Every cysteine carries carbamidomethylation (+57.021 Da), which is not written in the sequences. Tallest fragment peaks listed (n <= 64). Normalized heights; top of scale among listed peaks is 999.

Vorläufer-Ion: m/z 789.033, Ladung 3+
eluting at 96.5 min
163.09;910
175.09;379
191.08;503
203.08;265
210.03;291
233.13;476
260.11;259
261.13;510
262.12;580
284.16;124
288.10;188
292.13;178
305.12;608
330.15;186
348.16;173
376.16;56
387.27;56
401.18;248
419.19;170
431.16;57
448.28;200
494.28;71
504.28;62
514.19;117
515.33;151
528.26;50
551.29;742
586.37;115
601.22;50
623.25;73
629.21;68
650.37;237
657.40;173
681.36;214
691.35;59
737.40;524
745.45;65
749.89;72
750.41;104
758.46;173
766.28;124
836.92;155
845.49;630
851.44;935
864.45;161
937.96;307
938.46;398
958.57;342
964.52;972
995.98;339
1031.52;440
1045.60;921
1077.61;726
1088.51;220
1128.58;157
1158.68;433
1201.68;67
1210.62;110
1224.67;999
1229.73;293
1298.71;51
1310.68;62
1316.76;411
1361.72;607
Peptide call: (carb)-FNADSDSSHHFILNSVGFATR [85%]
Bond coverage: 15 of 20; From protein: Kininogen (LOC106584303, A0A1S3PBB7); Species: Salmo salar
Peak annotations:
mz,ion
163.09,a1
191.08,b1
288.10,b2-NH3
305.12,b2
376.16,b3
494.28,y4
551.29,y5
650.37,y6
681.36,y12 2+
737.40,y7
749.89,y13 2+
836.92,y15 2+
851.44,y8
937.96,y17 2+
938.46,y17 2+ 13C
964.52,y9
1077.61,y10
1224.67,y11
1361.72,y12

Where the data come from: The biological source of the sample is Salmo salar. The sample: material: blood plasma. The peptides result from digestion with trypsin. Tandem mass spectra were obtained on Q Exactive.